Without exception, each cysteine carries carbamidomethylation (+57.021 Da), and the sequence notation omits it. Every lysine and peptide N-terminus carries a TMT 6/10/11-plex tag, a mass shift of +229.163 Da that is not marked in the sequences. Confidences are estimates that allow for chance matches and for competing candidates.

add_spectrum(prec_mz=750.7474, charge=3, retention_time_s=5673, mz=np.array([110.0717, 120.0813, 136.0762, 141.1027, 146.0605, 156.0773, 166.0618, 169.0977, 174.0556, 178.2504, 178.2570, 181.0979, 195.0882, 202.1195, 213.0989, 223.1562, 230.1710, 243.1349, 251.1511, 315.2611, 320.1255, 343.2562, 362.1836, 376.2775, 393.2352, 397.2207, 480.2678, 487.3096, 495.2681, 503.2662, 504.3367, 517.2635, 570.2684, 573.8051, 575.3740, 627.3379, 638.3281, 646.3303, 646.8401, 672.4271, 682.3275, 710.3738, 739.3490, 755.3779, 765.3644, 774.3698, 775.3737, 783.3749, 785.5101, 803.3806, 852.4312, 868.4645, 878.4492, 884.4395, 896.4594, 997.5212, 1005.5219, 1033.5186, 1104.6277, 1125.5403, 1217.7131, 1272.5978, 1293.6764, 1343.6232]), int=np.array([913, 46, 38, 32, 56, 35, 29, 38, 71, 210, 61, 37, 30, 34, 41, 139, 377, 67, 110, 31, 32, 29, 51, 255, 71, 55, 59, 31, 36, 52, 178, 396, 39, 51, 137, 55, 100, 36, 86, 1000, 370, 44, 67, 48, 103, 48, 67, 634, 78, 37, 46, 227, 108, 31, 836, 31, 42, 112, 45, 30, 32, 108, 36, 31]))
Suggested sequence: YSSDTIHIEW[Trp->Kynurenin]IPAQK
Probability correct: 0.90
Mods: oxidation to kynurenine on W10
Formula: C97[13C]8H162N22[15N]2O30
Monoisotopic mass: 2249.2098 Da
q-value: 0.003
Protein match: Single-stranded-DNA-specific exonuclease RecJ (Dhaf_3611, B8FQU1)
Order not fixed by the main ion series: S3-D4
Marked peaks: 110.0717: immonium H | 136.0762: immonium Y | 141.1027: PA-CO internal | 169.0977: PA internal | 223.1562: IH-CO internal | 230.1710: whole tag | 243.1349: IE internal | 251.1511: IH internal | 320.1255: EW[Trp->Kynurenin] internal | 376.2775: y1 | 393.2352: b1 | 480.2678: b2 | 487.3096: y2-NH3 | 504.3367: y2 | 517.2635: b7++ | 570.2684: HIEW[Trp->Kynurenin] internal | 573.8051: b8++ | 575.3740: y3 | 638.3281: b9++ | 672.4271: y4 | 682.3275: b4 | 755.3779: a5 | 765.3644: b5-H2O | 783.3749: b5 | 785.5101: y5 | 868.4645: a6 | 878.4492: b6-H2O | 896.4594: b6 | 1005.5219: a7 | 1033.5186: b7 | 1104.6277: y7 | 1217.7131: y8

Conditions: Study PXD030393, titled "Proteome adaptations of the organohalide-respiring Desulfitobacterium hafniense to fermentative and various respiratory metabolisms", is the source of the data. The sample was sourced from Desulfitobacterium hafniense DCB-2. Sample conditions: strain: DCB-2; material: cells; extract: OFF-Gel peptide fraction; fraction: 05. enzyme=trypsin. These are HCD spectra acquired on Orbitrap Fusion Lumos.